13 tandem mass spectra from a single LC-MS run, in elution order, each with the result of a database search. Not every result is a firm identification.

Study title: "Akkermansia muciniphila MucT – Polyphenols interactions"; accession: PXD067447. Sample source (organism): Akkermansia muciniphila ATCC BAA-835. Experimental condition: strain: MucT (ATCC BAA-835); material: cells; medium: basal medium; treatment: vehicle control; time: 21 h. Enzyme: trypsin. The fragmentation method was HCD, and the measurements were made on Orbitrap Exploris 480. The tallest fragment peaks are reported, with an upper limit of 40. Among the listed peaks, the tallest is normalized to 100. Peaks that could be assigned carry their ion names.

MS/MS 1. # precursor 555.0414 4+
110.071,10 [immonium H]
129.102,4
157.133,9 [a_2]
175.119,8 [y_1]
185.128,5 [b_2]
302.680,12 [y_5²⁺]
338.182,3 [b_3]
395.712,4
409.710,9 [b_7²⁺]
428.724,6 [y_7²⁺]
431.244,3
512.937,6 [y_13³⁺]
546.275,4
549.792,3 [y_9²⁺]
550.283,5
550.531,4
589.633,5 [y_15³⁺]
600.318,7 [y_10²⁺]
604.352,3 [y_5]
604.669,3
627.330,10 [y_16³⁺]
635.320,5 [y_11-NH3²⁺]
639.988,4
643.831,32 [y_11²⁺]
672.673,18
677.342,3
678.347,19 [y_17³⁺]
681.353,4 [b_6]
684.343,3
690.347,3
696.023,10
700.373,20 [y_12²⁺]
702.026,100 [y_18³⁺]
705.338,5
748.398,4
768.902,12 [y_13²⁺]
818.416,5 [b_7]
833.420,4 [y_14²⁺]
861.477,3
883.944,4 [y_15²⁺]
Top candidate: IAH[+15.9949]LTEHLSTNKHDVSSRR, probability 90%
Modified residues: oxidation on H3 | Molecular formula: C92H153N33O31 | Error: -2.0 ppm | Organism: Akkermansia muciniphila | Measured neutral mass: 2216.136 Da

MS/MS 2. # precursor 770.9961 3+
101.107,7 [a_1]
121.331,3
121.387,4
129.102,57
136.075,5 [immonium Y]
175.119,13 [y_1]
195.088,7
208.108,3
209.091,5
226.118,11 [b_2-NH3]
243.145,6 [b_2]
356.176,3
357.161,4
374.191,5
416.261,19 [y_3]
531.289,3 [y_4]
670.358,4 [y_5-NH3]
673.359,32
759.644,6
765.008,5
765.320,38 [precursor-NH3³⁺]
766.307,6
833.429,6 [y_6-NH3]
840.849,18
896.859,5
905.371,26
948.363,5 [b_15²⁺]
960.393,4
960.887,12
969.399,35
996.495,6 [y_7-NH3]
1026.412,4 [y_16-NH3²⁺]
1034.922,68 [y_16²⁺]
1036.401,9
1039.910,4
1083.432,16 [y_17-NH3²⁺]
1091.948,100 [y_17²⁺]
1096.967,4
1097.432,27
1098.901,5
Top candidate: KNM[+15.9949]QE[-18.0106]CYNDACYYRDQLR, probability 20% / KNM[+15.9949]QECYND[-18.0106]ACYYRDQLR, probability 20% / other, probability 60%
Measured neutral mass: 2309.966 Da

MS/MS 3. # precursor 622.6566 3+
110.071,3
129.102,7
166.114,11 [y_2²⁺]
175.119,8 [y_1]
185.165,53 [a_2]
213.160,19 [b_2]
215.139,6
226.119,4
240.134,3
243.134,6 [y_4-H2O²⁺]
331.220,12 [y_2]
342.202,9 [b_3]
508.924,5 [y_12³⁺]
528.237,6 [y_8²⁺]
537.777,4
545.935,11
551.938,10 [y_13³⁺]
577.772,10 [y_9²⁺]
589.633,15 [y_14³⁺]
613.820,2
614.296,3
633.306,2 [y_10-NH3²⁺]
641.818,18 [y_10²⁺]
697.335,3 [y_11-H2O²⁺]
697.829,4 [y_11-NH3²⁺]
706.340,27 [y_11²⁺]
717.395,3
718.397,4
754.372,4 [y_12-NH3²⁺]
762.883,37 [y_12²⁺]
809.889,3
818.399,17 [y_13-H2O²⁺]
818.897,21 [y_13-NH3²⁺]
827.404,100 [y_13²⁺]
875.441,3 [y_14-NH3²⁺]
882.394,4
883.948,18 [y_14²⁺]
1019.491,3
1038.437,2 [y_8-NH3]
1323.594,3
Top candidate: VIELEKVC[+71.0371]QSYGDRR, probability 65% / other, probability 35%
Measured neutral mass: 1864.948 Da

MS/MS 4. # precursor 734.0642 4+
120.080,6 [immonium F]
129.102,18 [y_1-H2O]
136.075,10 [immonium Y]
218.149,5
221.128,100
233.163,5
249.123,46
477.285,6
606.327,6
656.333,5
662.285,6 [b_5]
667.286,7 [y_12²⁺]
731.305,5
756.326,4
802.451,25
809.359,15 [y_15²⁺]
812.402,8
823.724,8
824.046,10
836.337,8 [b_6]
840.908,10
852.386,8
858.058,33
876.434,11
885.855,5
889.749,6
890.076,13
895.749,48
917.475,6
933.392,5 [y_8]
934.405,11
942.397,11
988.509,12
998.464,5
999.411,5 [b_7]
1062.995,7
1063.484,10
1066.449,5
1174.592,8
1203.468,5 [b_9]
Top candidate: RFNEDC[+71.0371]YCTIGQVGNTQHMNEMSGK, probability 40% / other, probability 60%
Measured neutral mass: 2932.228 Da

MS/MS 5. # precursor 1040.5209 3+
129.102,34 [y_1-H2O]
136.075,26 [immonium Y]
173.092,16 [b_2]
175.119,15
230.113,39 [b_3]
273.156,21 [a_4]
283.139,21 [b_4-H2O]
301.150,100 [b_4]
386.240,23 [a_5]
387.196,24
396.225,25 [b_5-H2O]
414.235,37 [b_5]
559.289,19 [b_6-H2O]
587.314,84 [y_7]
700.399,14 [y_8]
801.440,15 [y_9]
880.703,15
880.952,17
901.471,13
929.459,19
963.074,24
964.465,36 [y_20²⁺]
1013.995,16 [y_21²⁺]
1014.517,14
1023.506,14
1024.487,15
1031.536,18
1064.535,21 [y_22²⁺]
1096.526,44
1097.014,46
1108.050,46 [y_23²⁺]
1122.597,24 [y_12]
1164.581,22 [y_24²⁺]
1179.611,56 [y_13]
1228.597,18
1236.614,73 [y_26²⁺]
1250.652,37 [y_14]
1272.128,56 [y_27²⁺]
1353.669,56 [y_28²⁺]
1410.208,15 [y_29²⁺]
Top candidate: TAGAIYAGSLSTVAC[+71.0371]GDFLAGPSHTLPTGGAGK, probability 65% / other, probability 35%
Measured neutral mass: 3118.541 Da

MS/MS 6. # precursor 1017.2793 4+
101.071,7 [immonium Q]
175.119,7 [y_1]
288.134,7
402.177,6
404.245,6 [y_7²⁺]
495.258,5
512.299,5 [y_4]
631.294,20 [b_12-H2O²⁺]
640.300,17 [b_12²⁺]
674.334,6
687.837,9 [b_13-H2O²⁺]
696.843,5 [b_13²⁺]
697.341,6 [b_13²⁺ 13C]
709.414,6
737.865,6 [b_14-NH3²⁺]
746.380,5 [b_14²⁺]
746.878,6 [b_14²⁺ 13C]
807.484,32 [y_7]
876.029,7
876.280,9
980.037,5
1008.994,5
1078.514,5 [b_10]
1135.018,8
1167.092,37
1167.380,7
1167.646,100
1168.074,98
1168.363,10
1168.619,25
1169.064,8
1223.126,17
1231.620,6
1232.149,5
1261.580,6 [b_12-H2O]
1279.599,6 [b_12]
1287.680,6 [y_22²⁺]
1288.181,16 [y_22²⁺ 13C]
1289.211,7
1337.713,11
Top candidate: TVHPEGLNTENSIVLQPYDYFNKGQTAQLPVVSLHR selected as M+1, probability 45% / TVHPEGLNTENSIVLQ[+0.9840]PYDYFNKGQTAQLPVVSLHR, probability 5% / other, probability 50%
Measured neutral mass: 4065.088 Da (M+1 peak)

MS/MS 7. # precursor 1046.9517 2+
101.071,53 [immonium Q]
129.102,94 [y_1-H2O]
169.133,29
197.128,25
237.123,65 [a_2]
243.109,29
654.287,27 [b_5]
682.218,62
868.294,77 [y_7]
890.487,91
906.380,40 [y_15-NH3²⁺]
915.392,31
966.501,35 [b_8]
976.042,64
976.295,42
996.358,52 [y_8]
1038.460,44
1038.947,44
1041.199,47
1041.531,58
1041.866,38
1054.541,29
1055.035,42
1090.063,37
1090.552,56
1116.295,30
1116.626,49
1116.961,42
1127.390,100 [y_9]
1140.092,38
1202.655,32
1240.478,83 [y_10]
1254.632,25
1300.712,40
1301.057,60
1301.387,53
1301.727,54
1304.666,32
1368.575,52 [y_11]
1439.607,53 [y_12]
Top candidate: TYQNFAKLMQW[+15.9949]CD[-18.0106]DCTK, probability 35% / other, probability 65%
Measured neutral mass: 2091.889 Da

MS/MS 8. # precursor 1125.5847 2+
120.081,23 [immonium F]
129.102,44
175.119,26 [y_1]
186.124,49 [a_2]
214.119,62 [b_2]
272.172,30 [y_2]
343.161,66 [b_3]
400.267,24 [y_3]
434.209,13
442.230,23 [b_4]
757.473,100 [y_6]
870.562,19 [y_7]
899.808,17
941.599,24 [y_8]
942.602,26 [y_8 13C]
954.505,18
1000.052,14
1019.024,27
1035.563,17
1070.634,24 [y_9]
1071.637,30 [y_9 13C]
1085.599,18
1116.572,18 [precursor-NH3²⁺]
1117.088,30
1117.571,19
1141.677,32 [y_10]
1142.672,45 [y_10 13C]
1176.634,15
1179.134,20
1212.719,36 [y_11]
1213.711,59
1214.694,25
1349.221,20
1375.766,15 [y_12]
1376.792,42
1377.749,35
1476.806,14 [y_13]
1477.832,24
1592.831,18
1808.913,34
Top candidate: NVEVDTDTYAAEALPLFKPR selected as M+1, probability 99%
Modified residues: none | Molecular formula: C101H157N25O33 | Organism: Akkermansia muciniphila | Measured neutral mass: 2249.155 Da (M+1 peak)

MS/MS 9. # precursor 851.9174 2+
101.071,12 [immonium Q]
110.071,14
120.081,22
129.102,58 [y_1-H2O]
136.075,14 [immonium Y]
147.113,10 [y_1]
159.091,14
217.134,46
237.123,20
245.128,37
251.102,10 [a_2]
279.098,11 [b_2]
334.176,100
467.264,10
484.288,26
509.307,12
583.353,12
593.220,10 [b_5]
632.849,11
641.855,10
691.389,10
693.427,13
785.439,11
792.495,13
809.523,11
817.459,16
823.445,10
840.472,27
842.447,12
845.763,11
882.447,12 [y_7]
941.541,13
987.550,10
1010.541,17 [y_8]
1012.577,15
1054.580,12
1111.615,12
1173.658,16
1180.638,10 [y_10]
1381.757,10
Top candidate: DYDQAVKYLEQAMK selected as M+1, probability 85% / other, probability 15%
Modified residues: none | Molecular formula: C75H116N18O25S | Organism: Akkermansia muciniphila | Measured neutral mass: 1701.820 Da (M+1 peak)

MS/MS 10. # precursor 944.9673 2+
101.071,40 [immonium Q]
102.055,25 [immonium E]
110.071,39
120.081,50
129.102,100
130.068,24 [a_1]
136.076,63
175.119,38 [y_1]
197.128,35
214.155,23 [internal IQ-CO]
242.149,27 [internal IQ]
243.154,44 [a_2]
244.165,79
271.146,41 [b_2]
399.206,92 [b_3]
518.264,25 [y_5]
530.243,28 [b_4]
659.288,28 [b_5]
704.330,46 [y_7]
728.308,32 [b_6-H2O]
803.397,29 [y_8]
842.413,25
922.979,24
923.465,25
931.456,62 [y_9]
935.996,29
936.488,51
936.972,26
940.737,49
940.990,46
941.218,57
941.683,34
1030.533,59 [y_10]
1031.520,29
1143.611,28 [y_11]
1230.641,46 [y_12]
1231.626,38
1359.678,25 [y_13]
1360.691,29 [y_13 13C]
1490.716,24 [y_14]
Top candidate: [+26.0157]-MIQMESLVQVADNTGAR, probability 85% / other, probability 15%
Modified residues: an acetaldehyde adduct on the N-terminus | Error: +0.9 ppm | Organism: Akkermansia muciniphila | Measured neutral mass: 1887.920 Da

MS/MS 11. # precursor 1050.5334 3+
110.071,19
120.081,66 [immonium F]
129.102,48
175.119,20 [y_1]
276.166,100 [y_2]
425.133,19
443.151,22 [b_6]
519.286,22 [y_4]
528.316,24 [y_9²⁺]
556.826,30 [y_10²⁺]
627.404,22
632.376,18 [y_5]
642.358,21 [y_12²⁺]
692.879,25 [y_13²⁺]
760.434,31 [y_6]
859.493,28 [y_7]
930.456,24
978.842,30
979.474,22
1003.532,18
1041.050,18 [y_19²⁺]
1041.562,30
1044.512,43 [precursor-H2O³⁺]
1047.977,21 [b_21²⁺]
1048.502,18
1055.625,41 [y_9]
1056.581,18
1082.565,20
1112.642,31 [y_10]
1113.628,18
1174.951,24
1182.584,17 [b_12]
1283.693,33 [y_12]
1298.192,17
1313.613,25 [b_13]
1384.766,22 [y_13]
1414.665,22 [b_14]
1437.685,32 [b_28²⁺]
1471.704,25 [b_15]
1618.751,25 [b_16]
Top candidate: SN[-17.0265]GGGSLEEVRLMTGFFTGNGPVVQIKDTR, probability 65% / other, probability 35%
Measured neutral mass: 3148.578 Da

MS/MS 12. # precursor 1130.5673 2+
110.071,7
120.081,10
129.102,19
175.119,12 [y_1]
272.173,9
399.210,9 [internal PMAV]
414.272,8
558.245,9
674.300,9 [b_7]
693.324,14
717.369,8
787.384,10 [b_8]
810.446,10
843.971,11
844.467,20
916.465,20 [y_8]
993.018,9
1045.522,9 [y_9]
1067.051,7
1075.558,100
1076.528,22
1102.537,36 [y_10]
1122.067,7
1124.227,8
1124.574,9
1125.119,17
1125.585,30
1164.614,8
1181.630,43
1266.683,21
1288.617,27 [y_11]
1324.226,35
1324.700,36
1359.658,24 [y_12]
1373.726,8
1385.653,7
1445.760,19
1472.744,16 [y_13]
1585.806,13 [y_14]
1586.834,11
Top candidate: GMSPMAVLLAWGEPEQKMAGR selected as M+1, probability 90%
Modified residues: none | Molecular formula: C98H159N27O28S3 | Organism: Akkermansia muciniphila | Measured neutral mass: 2259.120 Da (M+1 peak)

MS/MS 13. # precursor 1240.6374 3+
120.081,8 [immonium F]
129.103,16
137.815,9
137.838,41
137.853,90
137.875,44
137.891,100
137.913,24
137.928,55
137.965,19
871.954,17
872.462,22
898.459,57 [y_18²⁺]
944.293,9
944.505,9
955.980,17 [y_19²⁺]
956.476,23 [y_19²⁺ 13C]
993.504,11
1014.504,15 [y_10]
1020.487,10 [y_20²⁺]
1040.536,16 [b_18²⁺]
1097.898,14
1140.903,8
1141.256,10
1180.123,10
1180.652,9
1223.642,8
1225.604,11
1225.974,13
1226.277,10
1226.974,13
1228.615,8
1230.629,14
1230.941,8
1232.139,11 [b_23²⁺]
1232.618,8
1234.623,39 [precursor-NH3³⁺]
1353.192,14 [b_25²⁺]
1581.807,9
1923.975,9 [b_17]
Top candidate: GLEEIAELQRQVIAEEDRPSAGALEGLSSFFGSGR selected as M+1, probability 60% / other, probability 40%
Measured neutral mass: 3718.890 Da (M+1 peak)